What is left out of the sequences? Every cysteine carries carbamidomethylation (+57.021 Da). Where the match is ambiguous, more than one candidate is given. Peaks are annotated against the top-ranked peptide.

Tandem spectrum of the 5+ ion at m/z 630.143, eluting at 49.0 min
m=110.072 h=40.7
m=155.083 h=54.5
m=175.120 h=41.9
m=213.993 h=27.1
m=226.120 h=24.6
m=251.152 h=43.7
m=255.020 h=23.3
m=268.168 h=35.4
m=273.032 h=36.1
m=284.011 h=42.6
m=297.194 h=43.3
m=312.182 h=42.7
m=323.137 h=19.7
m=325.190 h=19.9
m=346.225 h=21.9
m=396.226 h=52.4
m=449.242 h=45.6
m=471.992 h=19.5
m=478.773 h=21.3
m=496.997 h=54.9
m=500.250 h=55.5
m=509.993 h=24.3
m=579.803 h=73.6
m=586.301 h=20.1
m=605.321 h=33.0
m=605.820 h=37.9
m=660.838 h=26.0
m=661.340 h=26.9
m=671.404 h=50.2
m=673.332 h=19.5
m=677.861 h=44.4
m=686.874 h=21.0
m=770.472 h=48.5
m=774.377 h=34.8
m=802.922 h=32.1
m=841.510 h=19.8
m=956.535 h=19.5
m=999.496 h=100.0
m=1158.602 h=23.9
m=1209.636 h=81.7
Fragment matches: 175.12 -> y1 +R | 312.18 -> y2 +H | 449.24 -> y3 +H | 586.30 -> y4 +H | 673.33 -> y5 +S | 774.38 -> y6 +T | 999.50 -> y8 +PQ | 500.25 -> y8^2+ | 1209.64 -> y10 +PL | 605.32 -> y10^2+ | 802.92 -> y14^2+ | 251.15 -> b2 +HL | 671.40 -> b6 | 770.47 -> b7 +V | 841.51 -> b8 +A | 956.54 -> b9 +D | 478.77 -> b9^2+ | 1158.60 -> b11 +SN[Deamidated] | 579.80 -> b11^2+ | 686.87 -> b13^2+ +LT | 660.84 -> y11-17^2+ | 346.23 -> b3-18 | 677.86 -> b13-18^2+ | 155.08 -> int. GP | 226.12 -> int. QP | 268.17 -> int. LGP | 325.19 -> int. LGPG | 396.23 -> int. PGLQ | 110.07 -> immonium H | 605.82 -> y10^2+ iso1 | 661.34 -> y11-17^2+ iso1
Possible peptides:
* HLLHGLVADSN[Deamidated]LTLGPGLQPLPQTSHHHR 99%
PTMs: deamidation on N11
Elemental formula: C139H220N44O40
Monoisotopic mass: 3145.6533 Da
Cleavages seen: 16 of 28
Taxon: Homo sapiens
Residues the ladder does not order: H1-L2, L3-L6, S10-N11, L12-T13, L14-G15, P16-Q19, P20-L21, P22-Q23

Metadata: Taxon: Homo sapiens. The proteins had been digested by trypsin. Fragmentation technique: HCD.